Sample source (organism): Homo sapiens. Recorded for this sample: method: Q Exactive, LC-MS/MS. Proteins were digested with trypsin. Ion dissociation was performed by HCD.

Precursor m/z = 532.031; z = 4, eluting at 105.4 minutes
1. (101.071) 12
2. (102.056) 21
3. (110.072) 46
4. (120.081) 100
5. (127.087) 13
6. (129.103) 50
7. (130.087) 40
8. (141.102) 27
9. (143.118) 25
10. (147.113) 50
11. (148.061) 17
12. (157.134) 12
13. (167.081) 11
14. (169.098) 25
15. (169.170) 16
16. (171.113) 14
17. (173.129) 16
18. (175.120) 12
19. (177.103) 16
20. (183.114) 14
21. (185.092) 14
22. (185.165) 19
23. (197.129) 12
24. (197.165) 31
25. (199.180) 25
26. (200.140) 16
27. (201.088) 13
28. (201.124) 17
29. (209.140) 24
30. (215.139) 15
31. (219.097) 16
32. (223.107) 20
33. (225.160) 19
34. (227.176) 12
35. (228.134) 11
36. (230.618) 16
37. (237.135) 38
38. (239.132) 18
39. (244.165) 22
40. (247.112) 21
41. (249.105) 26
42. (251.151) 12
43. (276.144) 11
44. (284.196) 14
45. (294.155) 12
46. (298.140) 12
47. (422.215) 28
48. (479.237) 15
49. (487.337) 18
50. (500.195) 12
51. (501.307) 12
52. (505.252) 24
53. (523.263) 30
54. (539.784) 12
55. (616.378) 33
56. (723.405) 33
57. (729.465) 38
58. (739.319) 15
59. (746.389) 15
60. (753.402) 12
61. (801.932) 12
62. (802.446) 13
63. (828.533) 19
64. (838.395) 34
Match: HVGQTPAESDFQVLEIARK (very high)
Modifications: none | Theoretical neutral mass: 2124.0964 Da | Explained intensity: 46% | Protein match: FERM, ARHGEF and pleckstrin domain-containing protein 2 (FARP2, O94887) | Location: 207-225 | Order not shown by the fragments: H1-V2, A7-Q12, I16-R18
Explained peaks: Q immonium (101.071), E immonium (102.056), H immonium (110.072), F immonium (120.081), y1-H2O (129.103), y1-NH3 (130.087), y1 (147.113), a2 (209.140), b2 (237.135), b3-H2O (276.144), b3 (294.155), internal PAE (298.140), b4 (422.215), y4 (487.337), b5-H2O (505.252), b5 (523.263), y5 (616.378), y6 (729.465), y13²⁺ (753.402), y14²⁺ (801.932), y7 (828.533)